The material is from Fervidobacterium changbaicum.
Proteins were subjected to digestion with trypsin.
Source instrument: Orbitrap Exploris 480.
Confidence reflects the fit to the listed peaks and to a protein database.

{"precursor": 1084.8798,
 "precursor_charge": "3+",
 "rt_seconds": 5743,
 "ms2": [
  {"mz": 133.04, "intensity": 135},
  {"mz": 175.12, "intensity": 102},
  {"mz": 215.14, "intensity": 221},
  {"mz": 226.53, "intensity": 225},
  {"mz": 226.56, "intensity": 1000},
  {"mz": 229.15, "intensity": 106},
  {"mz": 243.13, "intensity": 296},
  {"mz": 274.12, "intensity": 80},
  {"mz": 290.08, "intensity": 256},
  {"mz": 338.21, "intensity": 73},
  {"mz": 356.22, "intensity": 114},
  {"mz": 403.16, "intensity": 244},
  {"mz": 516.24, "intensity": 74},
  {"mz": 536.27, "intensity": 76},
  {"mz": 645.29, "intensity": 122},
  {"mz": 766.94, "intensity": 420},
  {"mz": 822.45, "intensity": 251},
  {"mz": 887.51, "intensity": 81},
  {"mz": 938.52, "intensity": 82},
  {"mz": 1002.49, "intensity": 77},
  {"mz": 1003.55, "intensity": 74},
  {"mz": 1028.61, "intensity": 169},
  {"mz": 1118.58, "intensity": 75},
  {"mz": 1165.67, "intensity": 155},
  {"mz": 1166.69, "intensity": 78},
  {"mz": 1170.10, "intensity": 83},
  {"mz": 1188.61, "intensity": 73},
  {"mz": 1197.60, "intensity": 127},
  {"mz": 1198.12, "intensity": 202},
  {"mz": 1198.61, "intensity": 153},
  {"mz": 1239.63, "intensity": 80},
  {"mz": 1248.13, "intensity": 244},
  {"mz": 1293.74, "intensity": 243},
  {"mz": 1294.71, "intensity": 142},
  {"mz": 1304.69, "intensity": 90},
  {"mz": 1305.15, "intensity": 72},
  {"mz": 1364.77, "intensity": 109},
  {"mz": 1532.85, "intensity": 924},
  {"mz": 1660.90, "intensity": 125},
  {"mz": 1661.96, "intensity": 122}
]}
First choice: ELLC[Carbamidomethyl]EITGTDDMTLQPAAGAHGELTGLLVAR
Confidence in the match: 99%
Modified residues: carbamidomethylation on C4; Formula: C138H230N38O48S2; Monoisotopic mass: 3251.6166 Da; Precursor mass error: +0.3 ppm; Matched intensity: 67%; Cleavages seen: 16 of 30; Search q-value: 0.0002; From protein: Probable glycine dehydrogenase (decarboxylating) subunit 2 (gcvPB, A0ABX5QRC0); Taxon: Fervidobacterium changbaicum
Peak annotations: y1 175.12; y10 1028.61; y11 1165.67; y13 1293.74; y14 1364.77; y16 1532.85; y16²⁺ 766.94; y17 1660.90; y18²⁺ 887.51; y20²⁺ 1003.55; y22²⁺ 1118.58; y24²⁺ 1197.60; y25²⁺ 1248.13; y26²⁺ 1304.69; b2 243.13; b3 356.22; b4 516.24; b5 645.29; y17-NH3²⁺ 822.45; y24-H2O²⁺ 1188.61; y25-NH3²⁺ 1239.63; b3-H2O 338.21; a2 215.14; internal LC[Carbamidomethyl] 274.12; internal C[Carbamidomethyl]E 290.08; internal LC[Carbamidomethyl]E 403.16; immonium C(cam) 133.04